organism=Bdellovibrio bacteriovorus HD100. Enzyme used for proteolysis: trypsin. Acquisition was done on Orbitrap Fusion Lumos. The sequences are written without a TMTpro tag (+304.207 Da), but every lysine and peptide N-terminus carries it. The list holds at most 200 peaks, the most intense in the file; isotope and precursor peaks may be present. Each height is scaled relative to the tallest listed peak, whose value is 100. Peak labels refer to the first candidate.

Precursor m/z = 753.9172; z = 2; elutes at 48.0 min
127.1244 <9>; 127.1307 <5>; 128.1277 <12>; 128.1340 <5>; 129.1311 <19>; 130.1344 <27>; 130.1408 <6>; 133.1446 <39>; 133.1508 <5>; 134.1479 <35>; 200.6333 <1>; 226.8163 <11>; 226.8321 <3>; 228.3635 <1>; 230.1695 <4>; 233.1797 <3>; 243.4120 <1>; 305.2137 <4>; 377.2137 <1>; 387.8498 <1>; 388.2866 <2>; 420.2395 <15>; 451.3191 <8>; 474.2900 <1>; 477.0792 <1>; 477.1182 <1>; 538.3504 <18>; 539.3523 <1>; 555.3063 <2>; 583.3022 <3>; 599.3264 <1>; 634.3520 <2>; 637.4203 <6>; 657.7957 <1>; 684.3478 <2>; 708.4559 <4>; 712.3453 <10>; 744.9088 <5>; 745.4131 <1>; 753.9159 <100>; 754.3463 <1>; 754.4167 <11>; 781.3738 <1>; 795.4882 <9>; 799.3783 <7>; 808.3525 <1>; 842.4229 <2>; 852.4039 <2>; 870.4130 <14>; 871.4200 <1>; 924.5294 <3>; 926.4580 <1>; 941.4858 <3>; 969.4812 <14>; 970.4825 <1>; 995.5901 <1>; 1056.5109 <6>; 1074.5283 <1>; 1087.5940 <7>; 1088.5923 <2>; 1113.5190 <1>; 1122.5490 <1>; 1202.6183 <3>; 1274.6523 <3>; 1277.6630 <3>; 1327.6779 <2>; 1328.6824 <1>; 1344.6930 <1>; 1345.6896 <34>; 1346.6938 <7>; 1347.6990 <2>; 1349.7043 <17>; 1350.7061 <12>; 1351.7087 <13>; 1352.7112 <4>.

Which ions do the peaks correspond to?
451.3191 (y1 +K), 538.3504 (y2 +S), 637.4203 (y3 +V), 708.4559 (y4 +A), 795.4882 (y5 +S), 924.5294 (y6 +E), 1087.5940 (y7 +Y), 420.2395 (b1 +D), 583.3022 (b2 +Y), 712.3453 (b3 +E), 799.3783 (b4 +S), 870.4130 (b5 +A), 969.4812 (b6 +V), 1056.5109 (b7 +S), 781.3738 (b4-18), 852.4039 (b5-18), 555.3063 (a2), 684.3478 (a3), 842.4229 (a5), 941.4858 (a6), 744.9088 (parent-18^2), 753.9159 (parent^2), 305.2137 (tag ion), 127.1244 (reporter ion), 127.1307 (reporter ion), 128.1277 (reporter ion), 128.1340 (reporter ion), 129.1311 (reporter ion), 130.1344 (reporter ion), 130.1408 (reporter ion), 133.1446 (reporter ion), 133.1508 (reporter ion), 134.1479 (reporter ion), 539.3523 (y2 M+1), 745.4131 (parent-18^2 M+1), 754.4167 (parent^2 M+1), 871.4200 (b5 M+1), 970.4825 (b6 M+1), 1088.5923 (y7 M+1)

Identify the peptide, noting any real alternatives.
DYESAVSK
Probability: 99%